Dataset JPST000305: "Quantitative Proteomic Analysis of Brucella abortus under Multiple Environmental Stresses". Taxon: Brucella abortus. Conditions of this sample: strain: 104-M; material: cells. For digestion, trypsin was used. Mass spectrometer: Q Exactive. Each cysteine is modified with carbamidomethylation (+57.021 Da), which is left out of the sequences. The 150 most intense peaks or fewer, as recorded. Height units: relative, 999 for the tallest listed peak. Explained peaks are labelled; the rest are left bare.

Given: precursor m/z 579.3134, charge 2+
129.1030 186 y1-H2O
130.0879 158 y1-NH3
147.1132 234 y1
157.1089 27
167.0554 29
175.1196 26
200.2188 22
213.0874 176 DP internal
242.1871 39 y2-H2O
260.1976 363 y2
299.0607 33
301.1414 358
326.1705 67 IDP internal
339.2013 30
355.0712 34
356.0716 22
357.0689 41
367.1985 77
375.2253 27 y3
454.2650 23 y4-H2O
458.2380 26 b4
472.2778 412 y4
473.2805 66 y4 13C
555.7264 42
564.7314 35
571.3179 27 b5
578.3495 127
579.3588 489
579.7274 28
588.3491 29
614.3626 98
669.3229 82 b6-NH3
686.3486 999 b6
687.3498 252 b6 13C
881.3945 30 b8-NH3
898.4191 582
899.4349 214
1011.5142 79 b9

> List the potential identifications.
RATEIDPDLK, probability 99%

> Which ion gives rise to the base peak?
m/z 686.3486: b6, the first 6 residues (RATEID), charge 1+.

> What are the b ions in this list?
b4, b5, b6 and b9.